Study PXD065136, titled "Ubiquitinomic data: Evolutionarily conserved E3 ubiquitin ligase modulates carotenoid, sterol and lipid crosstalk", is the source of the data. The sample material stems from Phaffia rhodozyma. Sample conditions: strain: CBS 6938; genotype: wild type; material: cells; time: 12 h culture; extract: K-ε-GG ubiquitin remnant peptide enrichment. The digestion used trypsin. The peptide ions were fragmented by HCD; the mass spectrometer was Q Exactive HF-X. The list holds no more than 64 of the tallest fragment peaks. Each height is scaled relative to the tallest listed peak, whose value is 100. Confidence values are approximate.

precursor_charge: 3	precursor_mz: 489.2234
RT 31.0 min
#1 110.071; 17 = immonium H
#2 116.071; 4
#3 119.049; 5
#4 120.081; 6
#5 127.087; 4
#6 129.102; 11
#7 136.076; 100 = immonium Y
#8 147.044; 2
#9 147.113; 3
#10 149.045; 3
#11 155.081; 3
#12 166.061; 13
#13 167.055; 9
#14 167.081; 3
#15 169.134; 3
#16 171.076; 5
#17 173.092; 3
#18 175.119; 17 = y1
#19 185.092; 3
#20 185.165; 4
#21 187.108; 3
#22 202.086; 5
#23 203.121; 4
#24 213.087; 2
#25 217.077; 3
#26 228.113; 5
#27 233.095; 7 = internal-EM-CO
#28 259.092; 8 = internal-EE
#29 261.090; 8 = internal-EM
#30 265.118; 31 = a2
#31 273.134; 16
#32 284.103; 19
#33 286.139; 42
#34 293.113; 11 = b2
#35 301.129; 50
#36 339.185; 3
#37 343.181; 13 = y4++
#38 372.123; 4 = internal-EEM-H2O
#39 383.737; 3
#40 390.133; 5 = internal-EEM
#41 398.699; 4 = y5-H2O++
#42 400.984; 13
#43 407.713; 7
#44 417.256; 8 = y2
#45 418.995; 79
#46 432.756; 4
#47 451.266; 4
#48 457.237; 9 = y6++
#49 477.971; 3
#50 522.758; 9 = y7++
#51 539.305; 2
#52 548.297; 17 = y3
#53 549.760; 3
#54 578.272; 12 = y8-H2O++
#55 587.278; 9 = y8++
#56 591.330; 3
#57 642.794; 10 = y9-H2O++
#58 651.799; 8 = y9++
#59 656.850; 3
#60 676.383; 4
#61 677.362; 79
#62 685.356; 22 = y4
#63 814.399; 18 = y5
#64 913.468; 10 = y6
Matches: {"YEEMVEHMK(+114.04)R": 0.99}
Modifications: a diglycine remnant of ubiquitin on K9
Formula: C61H96N18O20S2
Calculated mass: 1464.6490 Da
Bond coverage: 9 of 9
Precursor neutral mass: 1464.648 Da